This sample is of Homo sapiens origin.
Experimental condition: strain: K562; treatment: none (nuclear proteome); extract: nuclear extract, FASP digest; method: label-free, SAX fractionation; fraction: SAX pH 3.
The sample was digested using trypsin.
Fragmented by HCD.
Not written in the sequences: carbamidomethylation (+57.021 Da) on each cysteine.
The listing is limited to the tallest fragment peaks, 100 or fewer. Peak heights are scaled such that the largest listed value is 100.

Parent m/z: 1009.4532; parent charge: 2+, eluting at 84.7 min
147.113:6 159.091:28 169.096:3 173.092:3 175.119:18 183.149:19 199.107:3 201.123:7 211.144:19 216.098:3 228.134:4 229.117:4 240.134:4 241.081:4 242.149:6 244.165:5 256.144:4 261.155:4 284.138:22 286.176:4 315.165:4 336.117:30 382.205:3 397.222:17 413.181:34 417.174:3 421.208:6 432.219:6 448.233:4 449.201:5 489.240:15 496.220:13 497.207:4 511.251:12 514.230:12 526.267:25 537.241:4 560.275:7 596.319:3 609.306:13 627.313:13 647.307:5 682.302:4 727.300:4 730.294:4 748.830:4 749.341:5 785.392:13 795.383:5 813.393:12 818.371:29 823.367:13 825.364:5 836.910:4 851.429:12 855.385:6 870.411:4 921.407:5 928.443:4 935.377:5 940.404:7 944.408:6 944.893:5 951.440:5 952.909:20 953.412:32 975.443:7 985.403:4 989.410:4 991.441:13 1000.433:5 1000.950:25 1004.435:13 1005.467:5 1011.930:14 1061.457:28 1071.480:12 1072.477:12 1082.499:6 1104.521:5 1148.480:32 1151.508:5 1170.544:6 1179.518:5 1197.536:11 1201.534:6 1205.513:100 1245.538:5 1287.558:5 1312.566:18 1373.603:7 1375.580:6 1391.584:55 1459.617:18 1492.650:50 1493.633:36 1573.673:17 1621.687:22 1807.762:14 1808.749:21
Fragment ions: y1+ 175.12 | y4+ 432.22 | y5+ 489.24 | y6+ 560.28 | y7+ 647.31 | y9+ 818.37 | y11+ 1004.44 | y12+ 1061.46 | y13+ 1148.48 | y14+ 1205.51 | y15+ 1391.58 | y16+ 1492.65 | y17+ 1621.69 | y18+ 1807.76 | y19++ 952.91 | b2+ 211.14 | b3+ 397.22 | b4+ 526.27 | b5+ 627.31 | b6+ 813.39 | b7+ 870.41 | b10+ 1071.48 | b5-H2O+ 609.31 | b6-H2O+ 795.38 | a2+ 183.15 | a6+ 785.39 | precursor-NH3++ 1000.95 | internal-SAG 216.10 | internal-PW-CO 256.14 | internal-PW 284.14 | internal-PWE 413.18 | internal-WET 417.17 | internal-PWET 514.23 | Imm-W 159.09 | y19++ iso1 953.41 | b10+ iso1 1072.48
Putative peptide: LPWETWGSGGEGNSAGGAER
Posterior probability: 99%
Modifications: none | Molecular formula: C86H124N26O31 | Monoisotopic mass: 2016.8926 Da | Precursor mass error: -0.4 ppm | Matched intensity: 61% | Species: Homo sapiens